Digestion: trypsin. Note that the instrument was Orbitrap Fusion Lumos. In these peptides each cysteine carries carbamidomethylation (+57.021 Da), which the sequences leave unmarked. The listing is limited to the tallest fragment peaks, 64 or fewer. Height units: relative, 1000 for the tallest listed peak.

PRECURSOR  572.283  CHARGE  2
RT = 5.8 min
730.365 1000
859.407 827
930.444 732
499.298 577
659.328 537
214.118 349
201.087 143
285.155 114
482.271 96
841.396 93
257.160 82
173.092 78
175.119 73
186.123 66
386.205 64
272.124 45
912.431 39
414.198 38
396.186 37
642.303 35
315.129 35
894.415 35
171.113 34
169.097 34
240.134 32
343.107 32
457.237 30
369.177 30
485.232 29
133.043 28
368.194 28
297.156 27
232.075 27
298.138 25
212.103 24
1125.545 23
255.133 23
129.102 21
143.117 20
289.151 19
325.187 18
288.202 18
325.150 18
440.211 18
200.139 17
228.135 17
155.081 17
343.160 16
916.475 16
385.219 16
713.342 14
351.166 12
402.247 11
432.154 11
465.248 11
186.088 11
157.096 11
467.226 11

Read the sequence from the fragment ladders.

Precursor (2+) at m/z 572.283: neutral mass 1142.551 Da.

Beginning at water plus a proton (19.018), read the y ions from the C-terminus:
y1 175.119: +156.101 = R
y2 288.202: +113.083 = L/I
y3 402.247: +114.045 = N
y4 499.298: +97.051 = P
y5 659.328: +160.030 = C(+57.02)
y6 730.365: +71.037 = A
y7 859.407: +129.042 = E
y8 930.444: +71.037 = A
MH+ minus the last y ion: 213.11 = a gap consistent with G + R, or N + V

Series: b; read from: N-terminus; start: a proton (1.007):
b ion 214.118: +213.111 = a gap consistent with G + R, or N + V
b ion 285.155: +71.037 = A
b ion 414.198: +129.043 = E
b ion 485.232: +71.034 = A

Combined: <213.111>AEACPNLR. These steps give only the mass of each gap. L = Leu or Ile.

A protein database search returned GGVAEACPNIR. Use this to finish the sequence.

- GGV: calculated 213.111, observed 213.111
Total: 1142.550 Da calculated, 1142.551 Da from the precursor.

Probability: 99%
Interpreted peaks:
175.119,y1
288.202,y2
402.247,y3
499.298,y4
659.328,y5
730.365,y6
859.407,y7
930.444,y8
214.118,b3
285.155,b4
414.198,b5
485.232,b6
385.219,y3-NH3
482.271,y4-NH3
642.303,y5-NH3
713.342,y6-NH3
841.396,y7-H2O
912.431,y8-H2O
396.186,b5-H2O
467.226,b6-H2O
186.123,a3
257.160,a4
386.205,a5
457.237,a6
129.102,int GV-CO
143.117,int VA-CO
157.096,int GV
171.113,int VA
173.092,int AE-CO
200.139,int NI-CO
201.087,int AE
212.103,int PN
228.135,int NI
232.075,int AC
272.124,int AEA
325.187,int PNI
432.154,int AEAC
133.043,imm(C(cam))